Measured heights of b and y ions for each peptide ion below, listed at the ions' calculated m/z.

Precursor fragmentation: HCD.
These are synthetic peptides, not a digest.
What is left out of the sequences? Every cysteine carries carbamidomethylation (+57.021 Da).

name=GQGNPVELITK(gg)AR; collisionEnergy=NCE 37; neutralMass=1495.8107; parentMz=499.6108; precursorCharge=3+
m/z, RelativeIntensity, label
175.119, 12, y1
186.087, 20, b2
243.109, 3, b3
246.156, 12, y2
295.174, 3, y4^2
357.152, 8, b4
454.204, 6, b5
488.294, 21, y3
553.273, 3, b6
570.840, 3, y9^2
589.342, 100, y4
682.315, 6, b7
702.426, 50, y5
795.400, 3, b8
815.510, 31, y6
944.552, 49, y7
1043.621, 9, y8
1140.674, 3, y9
END

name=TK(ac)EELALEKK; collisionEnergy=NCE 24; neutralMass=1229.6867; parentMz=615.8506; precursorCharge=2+
m/z, RelativeIntensity, label
147.113, 20, y1
272.160, 63, b2
275.208, 25, y2
401.203, 17, b3
404.250, 10, y3
517.334, 11, y4
530.246, 13, b4
565.327, 29, y9^2
588.372, 16, y5
643.330, 5, b5
701.456, 14, y6
714.367, 7, b6
827.451, 7, b7
830.498, 23, y7
956.494, 11, b8
959.541, 100, y8
1129.646, 2, y9
END

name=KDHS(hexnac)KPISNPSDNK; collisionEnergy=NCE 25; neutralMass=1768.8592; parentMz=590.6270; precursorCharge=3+
m/z, RelativeIntensity, label
244.129, 21, b2
261.156, 100, y2
381.188, 7, b3
486.243, 5, y9^2
560.267, 20, y5
654.333, 37, b10^2
674.310, 5, y6
755.363, 37, b12^2
761.342, 7, y7
763.876, 24, y12^2
821.389, 28, y13^2
971.479, 33, y9
1307.659, 16, b10
END

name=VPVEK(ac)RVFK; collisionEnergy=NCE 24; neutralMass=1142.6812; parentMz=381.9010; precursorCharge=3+
m/z, RelativeIntensity, label
147.113, 2, y1
197.128, 5, b2
294.181, 2, y2
360.232, 4, y5^2
376.227, 3, b6^2
424.753, 8, y6^2
474.287, 26, y7^2
522.814, 100, y8^2
719.456, 2, y5
751.446, 1, b6
848.499, 8, y6
947.567, 2, y7
END

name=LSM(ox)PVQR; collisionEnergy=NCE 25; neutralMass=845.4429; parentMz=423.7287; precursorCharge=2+
m/z, RelativeIntensity, label
175.119, 3, y1
201.123, 9, b2
250.153, 3, y4^2
303.178, 3, y2
323.671, 27, y5^2
348.159, 5, b3
367.187, 12, y6^2
402.246, 2, y3
499.299, 100, y4
646.334, 20, y5
733.366, 18, y6
END